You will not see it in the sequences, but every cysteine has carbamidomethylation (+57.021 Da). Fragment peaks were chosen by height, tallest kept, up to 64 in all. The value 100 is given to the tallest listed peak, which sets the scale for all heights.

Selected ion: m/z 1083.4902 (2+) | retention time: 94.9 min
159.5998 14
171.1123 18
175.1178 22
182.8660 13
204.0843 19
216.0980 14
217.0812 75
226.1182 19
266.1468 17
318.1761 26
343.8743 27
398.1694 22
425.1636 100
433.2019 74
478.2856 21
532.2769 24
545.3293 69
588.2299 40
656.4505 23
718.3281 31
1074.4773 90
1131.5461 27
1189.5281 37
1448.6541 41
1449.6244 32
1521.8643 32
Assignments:
171.1123	AV internal
217.0812	SE internal
226.1182	b(2)
318.1761	y(3)
425.1636	b(4)-17
433.2019	y(4)
532.2769	y(5)
588.2299	b(5)-17
1074.4773	prec-18^2
1189.5281	y(11)
Peptide: QPSEYICVDENLDAVDGNK (probable, 90%)
Precursor error: +3.5 ppm; Matched intensity: 54%; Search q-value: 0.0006; Observed mass: 2164.966 Da; Stretches of unproven order: Q1-P2, S3-V8, D9-A14, G17-K19

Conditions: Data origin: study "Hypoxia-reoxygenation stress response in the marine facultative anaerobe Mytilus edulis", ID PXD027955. Sample origin: Mytilus edulis. Conditions of this sample: material: digestive gland mitochondria; extract: phosphoprotein enrichment; treatment: hypoxia-reoxygenation (10 min anoxia, 15 min reoxygenation). Protease: trypsin. Spectra were acquired on Q Exactive.